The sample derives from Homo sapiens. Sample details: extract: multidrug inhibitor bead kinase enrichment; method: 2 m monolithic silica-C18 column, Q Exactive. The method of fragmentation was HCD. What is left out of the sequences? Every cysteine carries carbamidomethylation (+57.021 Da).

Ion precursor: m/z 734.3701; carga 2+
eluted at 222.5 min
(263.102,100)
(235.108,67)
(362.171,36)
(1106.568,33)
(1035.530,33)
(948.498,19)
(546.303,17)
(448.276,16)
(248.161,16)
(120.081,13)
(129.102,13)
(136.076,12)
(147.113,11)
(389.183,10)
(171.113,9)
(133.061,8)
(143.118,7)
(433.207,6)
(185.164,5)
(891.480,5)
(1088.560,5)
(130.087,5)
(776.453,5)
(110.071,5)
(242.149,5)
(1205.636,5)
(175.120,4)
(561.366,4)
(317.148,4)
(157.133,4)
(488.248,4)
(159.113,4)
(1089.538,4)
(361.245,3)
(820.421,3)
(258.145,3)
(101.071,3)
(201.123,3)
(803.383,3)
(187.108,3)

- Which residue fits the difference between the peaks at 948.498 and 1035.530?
  Taking the difference yields 87.032, in agreement with serine (S), residue mass 87.032.

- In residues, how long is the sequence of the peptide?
  A total of 14 residues.

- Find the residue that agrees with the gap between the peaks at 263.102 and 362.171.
  The spacing comes out at 99.069. That corresponds to valine (V), residue mass 99.068.

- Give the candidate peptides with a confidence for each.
  1. DFVASGDNTLSITK - 0.99

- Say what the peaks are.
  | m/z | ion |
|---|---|
| 120.081 | F immonium |
| 129.102 | y1-H2O |
| 130.087 | y1-NH3 |
| 143.118 | VA-CO internal |
| 147.113 | y1 |
| 171.113 | VA internal |
| 201.123 | LS internal |
| 235.108 | a2 |
| 248.161 | y2 |
| 258.145 | VAS internal |
| 263.102 | b2 |
| 361.245 | y3 |
| 362.171 | b3 |
| 433.207 | b4 |
| 448.276 | y4 |
| 776.453 | y7 |
| 891.480 | y8 |
| 948.498 | y9 |
| 1035.530 | y10 |
| 1088.560 | y11-H2O |
| 1089.538 | y11-NH3 |
| 1106.568 | y11 |
| 1205.636 | y12 |

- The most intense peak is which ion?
  m/z 263.102, ion b2, the first 2 residues (DF), charge 1+.

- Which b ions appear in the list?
  b2, b3 and b4.